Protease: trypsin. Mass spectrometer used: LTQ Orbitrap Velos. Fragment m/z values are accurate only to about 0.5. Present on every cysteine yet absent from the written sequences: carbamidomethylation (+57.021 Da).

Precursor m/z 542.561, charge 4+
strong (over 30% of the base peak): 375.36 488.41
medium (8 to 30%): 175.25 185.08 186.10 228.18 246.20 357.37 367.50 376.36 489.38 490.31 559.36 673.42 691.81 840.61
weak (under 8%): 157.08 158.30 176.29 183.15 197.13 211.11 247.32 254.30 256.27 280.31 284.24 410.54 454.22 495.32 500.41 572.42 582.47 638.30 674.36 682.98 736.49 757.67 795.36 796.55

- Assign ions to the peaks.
  y1 +R (175.25) | y2 +A (246.20) | y3 +E (375.36) | y4 +L (488.41) | y5 +A (559.36) | y5(2+) (280.31) | y6 +N (673.42) | b3 +AAL (256.27) | b13(2+) (691.81) | b16(2+) +LNA (840.61) | y2-H2O or a3 (228.18) | a4 or y3-H2O (357.37) | y3 M+1 (376.36) | y4 M+1 (489.38) | y6 M+1 (674.36)

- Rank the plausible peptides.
  AALEEALKRANTILNALEAR [firm, 99%]

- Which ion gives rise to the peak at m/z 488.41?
  The peak at m/z 488.41 is y4: the last 4 residues (LEAR), charge 1+.

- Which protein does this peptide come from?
  Protein Mis18-alpha (MIS18A, E1BQA3), residues 170 to 189.

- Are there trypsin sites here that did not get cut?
  2, located after K8 and R9.